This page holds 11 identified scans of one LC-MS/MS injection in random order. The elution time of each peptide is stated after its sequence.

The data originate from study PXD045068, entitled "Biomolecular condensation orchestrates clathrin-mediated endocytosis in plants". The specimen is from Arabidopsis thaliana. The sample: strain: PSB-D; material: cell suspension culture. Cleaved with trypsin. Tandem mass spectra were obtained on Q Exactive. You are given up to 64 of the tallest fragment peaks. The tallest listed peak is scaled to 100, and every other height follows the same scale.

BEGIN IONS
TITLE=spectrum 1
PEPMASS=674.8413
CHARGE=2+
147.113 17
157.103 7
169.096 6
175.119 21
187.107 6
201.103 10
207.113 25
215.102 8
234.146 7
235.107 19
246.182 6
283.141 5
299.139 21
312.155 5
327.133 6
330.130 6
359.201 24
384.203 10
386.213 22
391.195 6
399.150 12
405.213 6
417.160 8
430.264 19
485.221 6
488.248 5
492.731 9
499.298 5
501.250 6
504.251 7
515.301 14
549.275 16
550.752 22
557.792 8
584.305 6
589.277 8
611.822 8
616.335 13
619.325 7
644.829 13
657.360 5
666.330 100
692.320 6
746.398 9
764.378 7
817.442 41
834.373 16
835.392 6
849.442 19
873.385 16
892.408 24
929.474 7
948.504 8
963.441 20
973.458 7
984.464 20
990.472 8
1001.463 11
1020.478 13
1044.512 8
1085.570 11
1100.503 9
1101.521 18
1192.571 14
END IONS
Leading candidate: SFLGYHERPSR
Confidence in the match: 0.99
Fragment annotation: 666.330 [precursor-NH3^2] | 207.113 [a2] | 359.201 [y3] | 175.119 [y1] | 984.464 [y8-NH3] | 235.107 [b2] | 834.373 [b7] | 549.275 [y9-NH3^2] | 515.301 [y4] | 492.731 [y8-NH3^2] | 557.792 [y9^2] | 990.472 [b8] | 973.458 [b8-NH3] | 764.378 [y6-NH3] | 405.213 [b4] | 501.250 [y8^2]
Eluted at 23.7 min

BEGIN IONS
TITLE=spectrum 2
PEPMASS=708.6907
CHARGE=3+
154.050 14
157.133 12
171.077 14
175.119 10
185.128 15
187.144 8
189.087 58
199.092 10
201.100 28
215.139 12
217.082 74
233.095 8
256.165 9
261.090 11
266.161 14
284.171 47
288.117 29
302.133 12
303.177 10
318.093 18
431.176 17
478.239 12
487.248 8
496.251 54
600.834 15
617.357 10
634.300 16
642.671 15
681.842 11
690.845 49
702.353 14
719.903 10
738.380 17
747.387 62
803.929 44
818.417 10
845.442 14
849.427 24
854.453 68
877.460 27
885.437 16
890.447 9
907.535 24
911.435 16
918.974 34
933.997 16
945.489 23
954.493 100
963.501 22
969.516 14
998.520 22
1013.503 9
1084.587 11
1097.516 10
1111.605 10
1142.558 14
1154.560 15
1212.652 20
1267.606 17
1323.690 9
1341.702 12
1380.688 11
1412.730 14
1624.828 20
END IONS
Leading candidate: SEAETLLIENLGSRDPDHK
Confidence in the match: 0.99
Fragment annotation: 954.493 [y17^2] | 217.082 [b2] | 854.453 [y15^2] | 747.387 [y13^2] | 189.087 [a2] | 496.251 [y4] | 690.845 [y12^2] | 284.171 [y2] | 803.929 [y14^2] | 918.974 [y16^2] | 288.117 [b3] | 945.489 [y17-H2O^2] | 1267.606 [y11] | 431.176 [int(EAET)] | 738.380 [y13-H2O^2] | 634.300 [y11^2] | 911.435 [y8] | 266.161 [y2-H2O] | 845.442 [y15-H2O^2] | 215.139 [int(TL)] | 478.239 [y4-H2O] | 302.133 [int(AET)] | 681.842 [y12-H2O^2] | 1380.688 [y12] | 187.144 [int(TL-CO)]
Eluted at 35.4 min

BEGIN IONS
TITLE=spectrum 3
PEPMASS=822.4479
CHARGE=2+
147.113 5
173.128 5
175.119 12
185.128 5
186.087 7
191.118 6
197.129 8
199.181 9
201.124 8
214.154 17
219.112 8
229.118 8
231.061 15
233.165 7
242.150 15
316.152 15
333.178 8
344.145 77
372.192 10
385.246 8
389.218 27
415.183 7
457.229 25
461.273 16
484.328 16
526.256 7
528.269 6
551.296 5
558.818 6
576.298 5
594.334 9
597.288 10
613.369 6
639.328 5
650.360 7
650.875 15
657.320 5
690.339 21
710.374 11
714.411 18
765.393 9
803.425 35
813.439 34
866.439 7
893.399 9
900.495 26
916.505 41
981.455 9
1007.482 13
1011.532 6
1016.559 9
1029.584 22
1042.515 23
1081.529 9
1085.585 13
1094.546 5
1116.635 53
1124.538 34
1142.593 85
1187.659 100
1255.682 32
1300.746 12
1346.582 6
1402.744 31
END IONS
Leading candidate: DDLIASLILNDKGEK
Confidence in the match: 0.99
Fragment annotation: 1187.659 [y11] | 344.145 [b3] | 1116.635 [y10] | 916.505 [y8] | 803.425 [y7] | 813.439 [precursor-H2O^2] | 457.229 [b4] | 1029.584 [y9] | 690.339 [y6] | 461.273 [y4] | 231.061 [b2] | 650.875 [y12^2] | 316.152 [a3] | 1300.746 [y12] | 710.374 [b7-H2O] | 597.288 [b6-H2O] | 594.334 [y11^2] | 333.178 [y3] | 229.118 [int(DL)] | 385.246 [int(LIAS)] | 201.124 [int(SL)] | 528.269 [b5] | 558.818 [y10^2] | 173.128 [int(SL-CO)] | 147.113 [y1] | 576.298 [y5] | 185.128 [int(IA)]
Apparently also in the isolation window: FASFSMGRPDYLLDTDVVYNR/3 at m/z 822.73, with 175.119 [y1] | 219.112 [b2] | 551.296 [y4] | 650.360 [y5] | 765.393 [y6] | 866.439 [y7] | 981.455 [b9] | 1094.546 [y9]
Eluted at 41.4 min

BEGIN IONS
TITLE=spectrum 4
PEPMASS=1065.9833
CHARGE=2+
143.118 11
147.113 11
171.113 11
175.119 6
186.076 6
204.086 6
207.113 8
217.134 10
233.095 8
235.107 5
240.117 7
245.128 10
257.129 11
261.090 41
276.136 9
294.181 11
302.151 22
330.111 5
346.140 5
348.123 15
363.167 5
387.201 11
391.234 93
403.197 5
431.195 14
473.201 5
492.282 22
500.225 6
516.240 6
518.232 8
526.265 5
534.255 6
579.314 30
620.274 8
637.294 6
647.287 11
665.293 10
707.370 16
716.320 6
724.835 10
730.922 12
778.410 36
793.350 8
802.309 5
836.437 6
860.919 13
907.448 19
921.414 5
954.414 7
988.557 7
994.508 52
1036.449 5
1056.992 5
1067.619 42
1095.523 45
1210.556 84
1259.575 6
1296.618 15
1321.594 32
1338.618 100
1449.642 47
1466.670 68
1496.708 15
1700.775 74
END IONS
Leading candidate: GIMESFQQDTSEAQSTPFK
Confidence in the match: 0.99
Fragment annotation: 1338.618 [y12] | 391.234 [y3] | 1210.556 [y11] | 1700.775 [y15] | 1466.670 [y13] | 1449.642 [y13-NH3] | 1095.523 [y10] | 261.090 [int(ME)] | 778.410 [y7] | 1321.594 [y12-NH3] | 579.314 [y5] | 302.151 [b3] | 492.282 [y4] | 907.448 [y8] | 707.370 [y6] | 348.123 [int(MES)] | 431.195 [b4] | 147.113 [y1] | 647.287 [b6-H2O] | 143.118 [a2] | 171.113 [b2] | 294.181 [y2] | 665.293 [b6] | 217.134 [int(PF-CO)] | 724.835 [y13-H2O^2] | 245.128 [int(PF)] | 276.136 [int(FQ)] | 793.350 [b7] | 233.095 [int(ME-CO)] | 207.113 [int(SF-CO)] | 518.232 [b5] | 1036.449 [b9] | 473.201 [int(QQDT)] | 363.167 [int(SFQ)] | 1056.992 [precursor-H2O^2] | 330.111 [int(MES-H2O)] | 235.107 [int(SF)] | 921.414 [b8] | 403.197 [a4]
Eluted at 36.7 min

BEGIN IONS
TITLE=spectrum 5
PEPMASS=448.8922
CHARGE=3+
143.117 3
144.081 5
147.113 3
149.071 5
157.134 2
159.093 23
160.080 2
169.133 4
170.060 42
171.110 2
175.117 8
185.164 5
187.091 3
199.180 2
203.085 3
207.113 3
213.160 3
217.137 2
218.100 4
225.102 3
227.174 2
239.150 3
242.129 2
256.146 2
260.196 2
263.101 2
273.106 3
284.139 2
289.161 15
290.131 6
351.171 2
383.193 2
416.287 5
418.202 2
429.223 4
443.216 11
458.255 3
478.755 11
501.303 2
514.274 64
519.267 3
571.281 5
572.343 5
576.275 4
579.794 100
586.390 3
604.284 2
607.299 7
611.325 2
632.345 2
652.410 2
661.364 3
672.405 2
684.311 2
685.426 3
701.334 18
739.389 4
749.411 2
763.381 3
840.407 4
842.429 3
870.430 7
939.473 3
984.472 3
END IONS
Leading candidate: WMAVRPWENR
Confidence in the match: 0.99
Fragment annotation: 579.794 [y9^2] | 514.274 [y8^2] | 159.093 [imm W] | 701.334 [y5] | 289.161 [y2] | 443.216 [precursor-NH3^3] | 478.755 [y7^2] | 175.117 [y1] | 290.131 [a2] | 571.281 [y9-NH3^2] | 840.407 [y6-NH3] | 429.223 [y6^2] | 458.255 [int(MAVR)] | 203.085 [int(MA)] | 939.473 [y7-NH3] | 284.139 [int(PW)] | 684.311 [y5-NH3] | 256.146 [int(PW-CO)] | 351.171 [y5^2] | 418.202 [y3] | 604.284 [y4]
Eluted at 30.6 min

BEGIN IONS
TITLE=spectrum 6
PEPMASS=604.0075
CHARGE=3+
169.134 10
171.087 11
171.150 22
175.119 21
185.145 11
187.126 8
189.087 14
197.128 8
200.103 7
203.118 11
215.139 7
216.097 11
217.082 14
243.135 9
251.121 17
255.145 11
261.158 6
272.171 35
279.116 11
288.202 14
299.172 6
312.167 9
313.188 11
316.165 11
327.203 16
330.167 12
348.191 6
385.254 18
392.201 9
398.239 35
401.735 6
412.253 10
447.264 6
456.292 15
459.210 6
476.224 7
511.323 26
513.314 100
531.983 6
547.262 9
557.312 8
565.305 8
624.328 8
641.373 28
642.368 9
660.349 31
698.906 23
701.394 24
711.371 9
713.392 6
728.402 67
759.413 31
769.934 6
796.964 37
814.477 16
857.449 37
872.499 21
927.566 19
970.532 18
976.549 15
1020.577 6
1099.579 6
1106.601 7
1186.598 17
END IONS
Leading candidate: VVQAIISELESQGALPR
Confidence in the match: 0.99
Fragment annotation: 513.314 [y5] | 728.402 [y7] | 857.449 [y8] | 272.171 [y2] | 398.239 [b4] | 641.373 [y6] | 511.323 [b5] | 171.150 [a2] | 175.119 [y1] | 970.532 [y9] | 385.254 [y3] | 1186.598 [y11] | 327.203 [b3] | 456.292 [y4] | 217.082 [int(SE)] | 189.087 [int(SE-CO)] | 330.167 [int(ISE)] | 313.188 [int(QAI)] | 255.145 [y2-NH3] | 216.097 [int(SQ)] | 412.253 [int(VQAI)] | 243.135 [int(EL)] | 711.371 [y7-NH3] | 215.139 [int(EL-CO)] | 200.103 [int(QA)] | 299.172 [int(VQA)] | 1099.579 [y10] | 459.210 [int(SELE)]
Eluted at 44.0 min

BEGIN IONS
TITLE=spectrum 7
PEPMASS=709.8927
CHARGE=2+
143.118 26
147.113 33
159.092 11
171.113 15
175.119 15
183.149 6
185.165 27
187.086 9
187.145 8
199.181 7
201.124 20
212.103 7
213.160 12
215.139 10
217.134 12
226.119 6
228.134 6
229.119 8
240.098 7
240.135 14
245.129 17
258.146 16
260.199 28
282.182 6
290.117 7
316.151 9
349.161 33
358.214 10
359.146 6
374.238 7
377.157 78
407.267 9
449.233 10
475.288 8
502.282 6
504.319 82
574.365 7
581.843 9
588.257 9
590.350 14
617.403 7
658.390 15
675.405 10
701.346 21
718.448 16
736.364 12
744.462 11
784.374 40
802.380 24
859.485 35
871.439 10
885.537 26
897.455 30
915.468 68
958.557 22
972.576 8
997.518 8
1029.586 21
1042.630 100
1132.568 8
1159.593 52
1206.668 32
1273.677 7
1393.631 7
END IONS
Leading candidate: [-17.0265]-QQHPNLTIPFLK
Confidence in the match: 0.99
Fragment annotation: 1042.630 [y9] | 504.319 [y4] | 377.157 [b3] | 915.468 [b8] | 1159.593 [b10] | 784.374 [b7-H2O] | 349.161 [a3] | 147.113 [y1] | 897.455 [b8-H2O] | 260.199 [y2] | 802.380 [b7] | 701.346 [b6] | 245.129 [int(PF)] | 718.448 [y6] | 590.350 [y10^2] | 217.134 [int(PF-CO)] | 358.214 [int(IPF)] | 215.139 [int(LT)] | 449.233 [b8-H2O^2] | 588.257 [b5] | 581.843 [y10-NH3^2] | 407.267 [y3] | 187.145 [int(LT-CO)] | 212.103 [a2] | 240.098 [b2] | 617.403 [y5] | 359.146 [b3-H2O] | 228.134 [int(NL)]
Apparently also in the isolation window: GISMAVDAVVTNLK/2 at m/z 709.39, with 171.113 [b2] | 258.146 [b3] | 374.238 [y3] | 475.288 [y4] | 744.462 [y7] | 859.485 [y8] | 958.557 [y9]
Eluted at 41.0 min

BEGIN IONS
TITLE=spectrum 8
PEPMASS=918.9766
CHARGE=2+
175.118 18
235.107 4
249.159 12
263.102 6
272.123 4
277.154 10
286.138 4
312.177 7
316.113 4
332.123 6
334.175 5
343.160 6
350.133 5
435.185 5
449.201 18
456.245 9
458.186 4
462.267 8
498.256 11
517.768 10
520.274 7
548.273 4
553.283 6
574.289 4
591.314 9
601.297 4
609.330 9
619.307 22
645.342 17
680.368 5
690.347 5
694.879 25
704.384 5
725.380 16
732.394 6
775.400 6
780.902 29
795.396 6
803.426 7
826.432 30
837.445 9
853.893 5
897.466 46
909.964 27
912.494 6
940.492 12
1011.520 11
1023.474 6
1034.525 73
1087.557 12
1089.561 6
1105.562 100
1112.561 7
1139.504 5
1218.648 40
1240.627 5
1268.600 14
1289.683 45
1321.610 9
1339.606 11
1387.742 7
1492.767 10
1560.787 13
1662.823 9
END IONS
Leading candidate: YLGDVAIAHATGAVWHR
Confidence in the match: 0.99
Fragment annotation: 1105.562 [y10] | 1034.525 [y9] | 897.466 [y8] | 1289.683 [y12] | 1218.648 [y11] | 826.432 [y7] | 780.902 [y15^2] | 909.964 [precursor-H2O^2] | 694.879 [y13^2] | 619.307 [b6] | 175.118 [y1] | 449.201 [b4] | 645.342 [y12^2] | 725.380 [y6] | 1560.787 [y15] | 940.492 [b9] | 1087.557 [y10-H2O] | 249.159 [a2] | 1011.520 [b10] | 498.256 [y3] | 277.154 [b2] | 517.768 [y9^2] | 837.445 [y16^2] | 1662.823 [b16] | 591.314 [a6] | 1112.561 [b11] | 520.274 [a5] | 803.426 [b8] | 312.177 [y2] | 343.160 [int(GDVA)] | 732.394 [b7] | 553.283 [y10^2] | 912.494 [a9] | 334.175 [b3] | 1240.627 [b13] | 548.273 [b5] | 286.138 [int(LGD)] | 272.123 [int(GDV)] | 601.297 [b6-H2O]
Eluted at 34.6 min

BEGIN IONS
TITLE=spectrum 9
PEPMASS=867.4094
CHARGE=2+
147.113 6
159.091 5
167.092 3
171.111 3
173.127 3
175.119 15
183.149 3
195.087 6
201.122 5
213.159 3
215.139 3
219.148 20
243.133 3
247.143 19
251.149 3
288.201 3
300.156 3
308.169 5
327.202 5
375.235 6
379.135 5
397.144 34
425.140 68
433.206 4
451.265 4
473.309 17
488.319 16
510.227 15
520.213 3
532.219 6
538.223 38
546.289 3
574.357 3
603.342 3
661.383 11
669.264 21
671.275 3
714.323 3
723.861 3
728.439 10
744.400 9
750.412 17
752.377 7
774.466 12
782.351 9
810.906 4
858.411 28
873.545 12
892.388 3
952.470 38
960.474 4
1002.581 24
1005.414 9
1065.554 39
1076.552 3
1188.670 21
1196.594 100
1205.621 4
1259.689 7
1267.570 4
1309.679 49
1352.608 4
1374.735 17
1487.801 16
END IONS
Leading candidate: DDGHIMLSDFDLSLR
Confidence in the match: 0.99
Fragment annotation: 1196.594 [y10] | 425.140 [b4] | 1309.679 [y11] | 1065.554 [y9] | 952.470 [y8] | 538.223 [b5] | 397.144 [a4] | 858.411 [precursor-H2O^2] | 669.264 [b6] | 750.412 [y6] | 488.319 [y4] | 510.227 [a5] | 175.119 [y1] | 782.351 [b7] | 752.377 [y13^2] | 375.235 [y3] | 195.087 [int(GH)] | 308.169 [int(GHI)] | 201.122 [int(LS)] | 173.127 [int(LS-CO)] | 520.213 [b5-H2O] | 603.342 [y5] | 288.201 [y2] | 167.092 [int(GH-CO)] | 251.149 [int(HI)]
Eluted at 42.5 min

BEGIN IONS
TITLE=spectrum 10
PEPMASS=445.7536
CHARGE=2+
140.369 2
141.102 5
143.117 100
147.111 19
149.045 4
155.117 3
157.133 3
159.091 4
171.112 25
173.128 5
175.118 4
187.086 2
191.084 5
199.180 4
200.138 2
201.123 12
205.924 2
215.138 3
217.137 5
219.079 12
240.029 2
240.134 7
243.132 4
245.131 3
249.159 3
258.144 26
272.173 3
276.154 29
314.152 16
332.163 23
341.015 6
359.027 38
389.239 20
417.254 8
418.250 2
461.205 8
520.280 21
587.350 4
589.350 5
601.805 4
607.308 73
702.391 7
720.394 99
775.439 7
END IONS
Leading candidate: GLLSMIEK
Confidence in the match: 0.99
Fragment annotation: 143.117 [a2] | 720.394 [y6] | 607.308 [y5] | 276.154 [y2] | 258.144 [y2-H2O] | 171.112 [b2] | 332.163 [int(LSM)] | 520.280 [y4] | 389.239 [y3] | 147.111 [y1] | 314.152 [int(LSM-H2O)] | 201.123 [int(LS)] | 219.079 [int(SM)] | 461.205 [int(SMIE)] | 702.391 [y6-H2O] | 173.128 [int(LS-CO)] | 191.084 [int(SM-CO)] | 217.137 [int(MI-CO)] | 243.132 [int(IE)] | 245.131 [int(MI)] | 215.138 [int(IE-CO)]
Eluted at 35.0 min

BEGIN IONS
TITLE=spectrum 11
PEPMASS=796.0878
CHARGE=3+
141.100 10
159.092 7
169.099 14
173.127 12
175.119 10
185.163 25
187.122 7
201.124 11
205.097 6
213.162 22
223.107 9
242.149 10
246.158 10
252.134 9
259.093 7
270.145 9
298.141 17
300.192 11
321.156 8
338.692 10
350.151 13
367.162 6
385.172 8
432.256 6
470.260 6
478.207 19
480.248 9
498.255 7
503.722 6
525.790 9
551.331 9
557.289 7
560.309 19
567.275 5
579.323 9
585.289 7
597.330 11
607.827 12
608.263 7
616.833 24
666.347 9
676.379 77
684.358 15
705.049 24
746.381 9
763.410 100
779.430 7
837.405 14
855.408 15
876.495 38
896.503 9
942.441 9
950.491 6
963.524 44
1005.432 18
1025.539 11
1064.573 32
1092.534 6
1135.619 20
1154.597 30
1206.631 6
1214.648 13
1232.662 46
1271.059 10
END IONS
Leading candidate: VLSPAESIVEEPATSLSPFSVAR
Confidence in the match: 0.99
Fragment annotation: 763.410 [y7] | 676.379 [y6] | 1232.662 [y12] | 963.524 [y9] | 876.495 [y8] | 1064.573 [y10] | 1154.597 [b11] | 185.163 [a2] | 616.833 [y12^2] | 213.162 [b2] | 1135.619 [y11] | 298.141 [int(PAE)] | 684.358 [b7] | 169.099 [int(PA)] | 1214.648 [y12-H2O] | 607.827 [y12-H2O^2] | 173.127 [int(LS-CO)] | 300.192 [b3] | 201.124 [int(LS)] | 1025.539 [b10] | 597.330 [b6] | 175.119 [y1] | 246.158 [y2] | 338.692 [y6^2] | 141.100 [int(PA-CO)] | 746.381 [y7-NH3] | 252.134 [int(PAT-H2O)] | 896.503 [b9] | 270.145 [int(PAT)] | 666.347 [b7-H2O] | 579.323 [y5] | 385.172 [int(SPAE)] | 498.255 [int(PAESI)] | 259.093 [int(EE)] | 779.430 [b8-H2O] | 432.256 [y4] | 470.260 [int(PATSL)]
Eluted at 43.0 min